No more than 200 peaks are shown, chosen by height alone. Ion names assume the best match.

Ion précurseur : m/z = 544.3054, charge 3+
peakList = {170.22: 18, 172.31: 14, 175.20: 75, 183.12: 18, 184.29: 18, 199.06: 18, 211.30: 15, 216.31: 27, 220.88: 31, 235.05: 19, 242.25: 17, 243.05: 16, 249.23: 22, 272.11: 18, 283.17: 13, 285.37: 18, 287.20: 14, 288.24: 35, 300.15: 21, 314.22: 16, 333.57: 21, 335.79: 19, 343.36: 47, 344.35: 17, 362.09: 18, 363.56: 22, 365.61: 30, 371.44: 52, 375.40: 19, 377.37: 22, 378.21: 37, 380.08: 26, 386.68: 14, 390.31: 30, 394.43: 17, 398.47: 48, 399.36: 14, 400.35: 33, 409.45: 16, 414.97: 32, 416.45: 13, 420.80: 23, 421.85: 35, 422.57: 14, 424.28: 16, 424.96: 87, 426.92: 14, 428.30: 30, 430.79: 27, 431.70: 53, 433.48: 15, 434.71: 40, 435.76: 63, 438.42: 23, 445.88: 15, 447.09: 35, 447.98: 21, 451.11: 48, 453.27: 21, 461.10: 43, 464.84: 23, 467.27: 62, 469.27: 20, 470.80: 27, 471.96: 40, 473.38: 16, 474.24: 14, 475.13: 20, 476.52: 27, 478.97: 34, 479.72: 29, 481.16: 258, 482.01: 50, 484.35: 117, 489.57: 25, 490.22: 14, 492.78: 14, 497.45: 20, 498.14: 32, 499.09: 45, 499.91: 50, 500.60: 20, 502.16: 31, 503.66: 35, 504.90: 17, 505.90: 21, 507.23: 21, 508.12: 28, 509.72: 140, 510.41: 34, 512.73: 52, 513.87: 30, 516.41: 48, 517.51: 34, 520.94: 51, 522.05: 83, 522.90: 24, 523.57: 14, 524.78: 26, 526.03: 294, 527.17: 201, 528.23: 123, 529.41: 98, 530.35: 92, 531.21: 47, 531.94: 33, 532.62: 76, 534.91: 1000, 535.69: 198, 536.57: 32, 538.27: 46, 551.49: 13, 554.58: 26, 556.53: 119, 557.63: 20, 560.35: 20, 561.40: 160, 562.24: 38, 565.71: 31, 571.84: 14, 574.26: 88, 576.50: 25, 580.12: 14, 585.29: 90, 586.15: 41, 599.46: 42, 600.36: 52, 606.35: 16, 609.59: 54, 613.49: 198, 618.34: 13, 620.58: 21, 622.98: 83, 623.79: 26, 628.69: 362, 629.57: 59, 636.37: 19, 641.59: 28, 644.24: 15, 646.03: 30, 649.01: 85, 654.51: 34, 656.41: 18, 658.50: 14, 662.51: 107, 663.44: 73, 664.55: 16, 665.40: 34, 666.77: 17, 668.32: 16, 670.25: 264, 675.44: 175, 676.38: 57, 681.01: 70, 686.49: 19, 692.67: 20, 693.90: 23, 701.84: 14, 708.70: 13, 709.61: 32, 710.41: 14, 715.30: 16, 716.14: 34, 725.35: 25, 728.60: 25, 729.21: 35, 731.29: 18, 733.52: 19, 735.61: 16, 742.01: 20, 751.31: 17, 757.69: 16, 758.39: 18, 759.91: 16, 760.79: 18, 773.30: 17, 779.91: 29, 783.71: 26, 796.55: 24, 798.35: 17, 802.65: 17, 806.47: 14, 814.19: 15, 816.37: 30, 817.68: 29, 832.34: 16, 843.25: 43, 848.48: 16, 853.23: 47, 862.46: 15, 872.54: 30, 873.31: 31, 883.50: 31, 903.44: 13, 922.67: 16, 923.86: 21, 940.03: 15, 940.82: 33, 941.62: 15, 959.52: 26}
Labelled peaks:
670.25  y6
481.16  b11++
613.49  y5
509.72  b12++
484.35  y4
574.26  b13++
424.96  b10++
622.98  b14++
175.20  y1
288.24  y2
Best candidate: NVAHAGAVGALGEPVLR
Reliability: good
Formula: C71H119N23O21
Mass error: -0.4 ppm
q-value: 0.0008
Source protein: NmrA-like domain-containing protein (BN1723_005254, A0A0G4N6I9)
Taxon: Verticillium longisporum
Measured neutral mass: 1629.894 Da

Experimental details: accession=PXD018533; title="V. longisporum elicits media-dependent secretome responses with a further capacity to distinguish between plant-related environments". The specimen is from Verticillium longisporum. Experimental condition: strain: Vl43; material: culture supernatant (exoproteome); medium: simulated xylem medium; time: 4 days in test medium after 4 days pre-culture. Proteins were digested with trypsin. The mass spectrometer used was LTQ Orbitrap Velos, with CID as the fragmentation method. MS2 resolution: low (0.5 m/z tolerance).